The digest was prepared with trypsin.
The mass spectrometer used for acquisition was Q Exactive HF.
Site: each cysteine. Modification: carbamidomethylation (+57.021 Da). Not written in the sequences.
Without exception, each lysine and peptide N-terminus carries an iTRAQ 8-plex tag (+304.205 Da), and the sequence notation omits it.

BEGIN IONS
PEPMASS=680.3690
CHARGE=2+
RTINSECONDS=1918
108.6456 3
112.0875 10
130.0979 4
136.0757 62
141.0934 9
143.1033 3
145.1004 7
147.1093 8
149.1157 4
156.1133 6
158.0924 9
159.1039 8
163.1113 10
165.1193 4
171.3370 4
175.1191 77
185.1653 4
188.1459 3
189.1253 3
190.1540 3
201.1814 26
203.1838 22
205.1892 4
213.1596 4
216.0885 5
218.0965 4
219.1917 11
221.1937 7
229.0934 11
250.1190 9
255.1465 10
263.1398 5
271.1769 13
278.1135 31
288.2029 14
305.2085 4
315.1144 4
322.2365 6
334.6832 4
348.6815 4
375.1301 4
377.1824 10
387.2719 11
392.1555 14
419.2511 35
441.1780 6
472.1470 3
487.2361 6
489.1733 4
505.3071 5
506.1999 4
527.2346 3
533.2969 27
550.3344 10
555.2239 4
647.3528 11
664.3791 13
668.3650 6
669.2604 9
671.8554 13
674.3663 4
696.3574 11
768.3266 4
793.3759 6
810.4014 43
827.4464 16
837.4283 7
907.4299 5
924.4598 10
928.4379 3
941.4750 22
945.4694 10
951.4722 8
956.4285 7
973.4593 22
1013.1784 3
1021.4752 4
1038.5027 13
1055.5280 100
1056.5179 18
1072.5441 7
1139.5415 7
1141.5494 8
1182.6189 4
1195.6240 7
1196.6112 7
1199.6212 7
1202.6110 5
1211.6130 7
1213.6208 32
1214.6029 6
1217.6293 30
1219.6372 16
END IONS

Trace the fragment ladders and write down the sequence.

Precursor m/z = 680.3690, charge = 2+, neutral mass = 1358.723 Da.

Take water plus a proton (19.018) as the start and read the y series from the C-terminus:
y1 175.1191: +156.1013 = R
y2 288.2029: +113.0838 = L/I
y3 387.2719: +99.0690 = V
y4 550.3344: +163.0625 = Y
y5 664.3791: +114.0447 = N
y6 827.4464: +163.0673 = Y
y7 941.4750: +114.0286 = N
Last y ion to whole peptide (MH+): 418.26 = N with the terminal +304.21

b ladder from the N-terminus, baseline proton = 1.007:
b1 419.2511: +418.2438 = N with the terminal +304.21
b2 533.2969: +114.0458 = N
b3 696.3574: +163.0605 = Y
b4 810.4014: +114.0440 = N
b5 973.4593: +163.0579 = Y
b6 1072.5441: +99.0848 = V
MH+ - H2O - last b ion: 269.18 = a gap that could be L/I + R

The spectrum is assigned to NNYNYVIR, calculated mass 1358.725 Da. Caveat: nothing in these steps tells L from I.

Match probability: 99%
Interpreted peaks:
  112.0875 R-NH3 immonium
  136.0757 Y immonium
  158.0924 y1-NH3
  175.1191 y1
  185.1653 internal VI-CO
  213.1596 internal VI
  250.1190 internal NY-CO
  263.1398 internal YV
  271.1769 y2-NH3
  278.1135 internal NY
  288.2029 y2
  377.1824 internal NYV
  387.2719 y3
  392.1555 internal NYN
  419.2511 b1
  441.1780 internal YNY
  505.3071 a2
  533.2969 b2
  550.3344 y4
  647.3528 y5-NH3
  664.3791 y5
  668.3650 a3
  671.8554 prec-NH3 2+
  696.3574 b3
  793.3759 b4-NH3
  810.4014 b4
  827.4464 y6
  924.4598 y7-NH3
  941.4750 y7
  945.4694 a5
  956.4285 b5-NH3
  973.4593 b5
  1055.5280 b6-NH3
  1072.5441 b6